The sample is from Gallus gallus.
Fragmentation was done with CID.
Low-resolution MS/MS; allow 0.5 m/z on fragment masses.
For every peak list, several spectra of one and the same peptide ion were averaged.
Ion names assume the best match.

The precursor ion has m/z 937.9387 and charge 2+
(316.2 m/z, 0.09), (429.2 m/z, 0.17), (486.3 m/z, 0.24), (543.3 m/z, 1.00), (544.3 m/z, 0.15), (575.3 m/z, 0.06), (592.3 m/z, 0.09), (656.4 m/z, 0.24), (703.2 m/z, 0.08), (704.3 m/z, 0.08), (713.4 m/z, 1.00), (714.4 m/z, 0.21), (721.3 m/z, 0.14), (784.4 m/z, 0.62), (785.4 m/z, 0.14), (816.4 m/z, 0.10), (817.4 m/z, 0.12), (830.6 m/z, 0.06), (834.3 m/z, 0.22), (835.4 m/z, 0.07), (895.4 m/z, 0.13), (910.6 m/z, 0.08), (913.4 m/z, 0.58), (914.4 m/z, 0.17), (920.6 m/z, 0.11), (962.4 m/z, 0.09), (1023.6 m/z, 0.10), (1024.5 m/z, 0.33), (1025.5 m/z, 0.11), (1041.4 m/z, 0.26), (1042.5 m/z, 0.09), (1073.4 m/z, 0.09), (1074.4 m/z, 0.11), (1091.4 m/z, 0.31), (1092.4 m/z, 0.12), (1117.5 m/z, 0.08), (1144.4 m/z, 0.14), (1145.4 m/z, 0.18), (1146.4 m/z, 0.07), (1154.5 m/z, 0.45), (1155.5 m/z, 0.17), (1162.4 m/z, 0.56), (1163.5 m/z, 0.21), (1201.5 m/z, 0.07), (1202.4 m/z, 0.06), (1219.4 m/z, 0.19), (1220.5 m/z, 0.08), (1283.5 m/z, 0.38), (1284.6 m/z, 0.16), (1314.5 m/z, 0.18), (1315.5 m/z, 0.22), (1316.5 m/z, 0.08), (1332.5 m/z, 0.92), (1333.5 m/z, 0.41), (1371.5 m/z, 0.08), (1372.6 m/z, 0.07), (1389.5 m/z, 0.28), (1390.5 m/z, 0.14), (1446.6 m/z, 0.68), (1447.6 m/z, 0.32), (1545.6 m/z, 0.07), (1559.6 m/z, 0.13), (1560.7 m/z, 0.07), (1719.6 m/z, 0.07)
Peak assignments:
316.2  y2
486.3  y4
543.3  y5
656.4  y6
713.4  y7
784.4  y8
913.4  y9
1041.4  y10
1154.5  y11
1283.5  y12
1446.6  y13
1545.6  y14
830.6  y15++
592.3  b5
721.3  b6
834.3  b7
962.4  b8
1091.4  b9
1162.4  b10
1219.4  b11
1332.5  b12
1389.5  b13
1559.6  b15
1719.6  b16
895.4  y9-H2O
575.3  b5-NH3
703.2  b6-H2O
704.3  b6-NH3
816.4  b7-H2O
817.4  b7-NH3
1073.4  b9-H2O
1074.4  b9-NH3
1144.4  b10-H2O
1145.4  b10-NH3
1201.5  b11-H2O
1314.5  b12-H2O
1315.5  b12-NH3
1371.5  b13-H2O
429.2  y3 or b4
544.3  y5 isotope
714.4  y7 isotope
785.4  y8 isotope
835.4  b7 isotope
914.4  y9 isotope
1042.5  y10 isotope
1092.4  b9 isotope
1146.4  b10-NH3 isotope
1155.5  y11 isotope
1163.5  b10 isotope
1220.5  b11 isotope
1284.6  y12 isotope
1316.5  b12-NH3 isotope
1333.5  b12 isotope
1390.5  b13 isotope
1447.6  y13 isotope
1560.7  b15 isotope
Sequence: SQNVYELQEAGIGGIC(+57.02)H
Estimated probability: 99%
Elemental formula: C79H123N23O28S | Matched intensity: 93% | Backbone bonds with an ion: 14 of 16 | Protein match: Vitellogenin-2 (VTG2, P02845) | Location: 147-163 | Order not fixed by the main ion series: S1-Q2, G14-I15